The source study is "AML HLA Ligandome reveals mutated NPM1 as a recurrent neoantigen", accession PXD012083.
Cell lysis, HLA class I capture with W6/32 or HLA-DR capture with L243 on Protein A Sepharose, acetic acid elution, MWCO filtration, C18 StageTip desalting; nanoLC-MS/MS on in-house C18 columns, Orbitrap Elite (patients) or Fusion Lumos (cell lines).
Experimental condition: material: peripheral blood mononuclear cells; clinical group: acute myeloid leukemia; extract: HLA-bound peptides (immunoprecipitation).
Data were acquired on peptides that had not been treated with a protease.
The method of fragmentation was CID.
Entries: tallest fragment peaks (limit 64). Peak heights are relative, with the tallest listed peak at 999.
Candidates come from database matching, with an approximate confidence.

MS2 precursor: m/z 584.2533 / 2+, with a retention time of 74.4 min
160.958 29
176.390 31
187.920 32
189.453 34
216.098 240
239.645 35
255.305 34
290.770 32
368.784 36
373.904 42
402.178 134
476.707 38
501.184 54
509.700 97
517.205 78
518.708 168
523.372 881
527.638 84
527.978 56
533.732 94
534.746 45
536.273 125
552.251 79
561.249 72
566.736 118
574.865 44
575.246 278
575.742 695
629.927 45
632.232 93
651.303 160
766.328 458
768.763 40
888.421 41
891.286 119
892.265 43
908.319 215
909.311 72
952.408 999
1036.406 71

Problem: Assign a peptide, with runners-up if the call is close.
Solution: TNWDDM(+15.99)EKI
Certainty: very high, 99%

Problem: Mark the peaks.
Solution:
mz,ion
536.273,y4
651.303,y5
766.328,y6
952.408,y7
476.707,y7(2+)
533.732,y8(2+)
216.098,b2
402.178,b3
517.205,b4
632.232,b5
908.319,b7
1036.406,b8
518.708,b8(2+)
891.286,b7-17
509.700,b8-18(2+)
552.251,p-64(2+)
575.246,p-18(2+)
575.742,p-17(2+)

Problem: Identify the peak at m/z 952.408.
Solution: You are looking at y7 at m/z 952.408, which corresponds to the last 7 residues (WDDMEKI), charge 1+.

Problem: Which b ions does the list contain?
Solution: b2, b3, b4, b5, b7 and b8.